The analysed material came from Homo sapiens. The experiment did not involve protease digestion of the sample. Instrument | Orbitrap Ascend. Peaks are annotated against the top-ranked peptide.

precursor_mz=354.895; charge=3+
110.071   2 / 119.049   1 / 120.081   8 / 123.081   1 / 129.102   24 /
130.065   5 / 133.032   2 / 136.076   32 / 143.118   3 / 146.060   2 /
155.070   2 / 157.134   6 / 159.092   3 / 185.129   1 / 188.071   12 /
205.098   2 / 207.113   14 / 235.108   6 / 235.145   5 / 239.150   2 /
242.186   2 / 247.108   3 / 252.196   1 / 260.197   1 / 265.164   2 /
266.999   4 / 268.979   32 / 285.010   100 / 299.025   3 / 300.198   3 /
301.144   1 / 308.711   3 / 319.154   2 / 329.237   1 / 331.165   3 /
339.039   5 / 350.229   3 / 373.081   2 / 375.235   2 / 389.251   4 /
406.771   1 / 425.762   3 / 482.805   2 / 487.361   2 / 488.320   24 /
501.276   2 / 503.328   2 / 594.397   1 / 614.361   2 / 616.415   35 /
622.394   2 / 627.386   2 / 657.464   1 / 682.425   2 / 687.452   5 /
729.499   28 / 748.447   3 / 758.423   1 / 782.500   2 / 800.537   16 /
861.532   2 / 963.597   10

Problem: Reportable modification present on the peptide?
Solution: No.

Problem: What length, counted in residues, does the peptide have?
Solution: It has 9 residues.

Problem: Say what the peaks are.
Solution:
  136.076 imm Y
  235.145 a(2)
  300.198 y(5)-NH3^2
  308.711 y(5)^2
  389.251 y(3)
  488.320 y(4)
  616.415 y(5)
  729.499 y(6)
  800.537 y(7)
  963.597 y(8)

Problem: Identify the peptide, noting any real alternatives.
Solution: VYALKVRTI 99%

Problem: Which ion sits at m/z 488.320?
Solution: Peak m/z 488.320 -> y(4): the last 4 residues (VRTI), charge 1+.

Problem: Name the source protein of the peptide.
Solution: C-C chemokine receptor type 8 (CCR8, P51685), residues 139 to 147.

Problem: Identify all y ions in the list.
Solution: y3, y4, y5, y6, y7 and y8.